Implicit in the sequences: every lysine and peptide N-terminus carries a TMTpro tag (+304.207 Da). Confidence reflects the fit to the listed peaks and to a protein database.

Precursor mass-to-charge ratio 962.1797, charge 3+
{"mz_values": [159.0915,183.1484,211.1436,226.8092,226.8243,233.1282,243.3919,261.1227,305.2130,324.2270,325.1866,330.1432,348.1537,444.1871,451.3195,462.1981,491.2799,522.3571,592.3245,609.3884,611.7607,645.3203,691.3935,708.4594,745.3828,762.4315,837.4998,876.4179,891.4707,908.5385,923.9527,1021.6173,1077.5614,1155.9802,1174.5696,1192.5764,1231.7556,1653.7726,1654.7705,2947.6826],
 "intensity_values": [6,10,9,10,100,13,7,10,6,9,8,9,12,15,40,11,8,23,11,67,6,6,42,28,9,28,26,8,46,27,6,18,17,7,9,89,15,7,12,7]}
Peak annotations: 159.0915 imm. W, 183.1484 int(PI-CO), 211.1436 int(PI), 233.1282 int(PY-CO), 261.1227 int(PY), 305.2130 whole tag, 324.2270 int(PII), 325.1866 int(NPI), 330.1432 int(PYS-H2O), 348.1537 int(PYS), 451.3195 y1+, 462.1981 int(PYSN), 491.2799 b2+, 522.3571 y2+, 592.3245 b3+, 609.3884 y3+, 691.3935 b4+, 708.4594 y4+, 762.4315 b5+, 837.4998 y5+, 891.4707 b6+, 908.5385 y6+, 1021.6173 y7+, 1077.5614 b7+, 1174.5696 b8-H2O+, 1192.5764 b8+, 1231.7556 y9+, 1653.7726 b12+, 1654.7705 b12+ isotope
Matches:
- GQ[Deamidated]TVAEWDPYSNPIIAEVSAK (98%)
Modifications: deamidation on Q2
Chemical formula: C118[13C]14H204N26[15N]4O41
Error: +0.7 ppm
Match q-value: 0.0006
Taxon: Bdellovibrio bacteriovorus

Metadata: Digestion: trypsin. Data acquired on Orbitrap Fusion Lumos.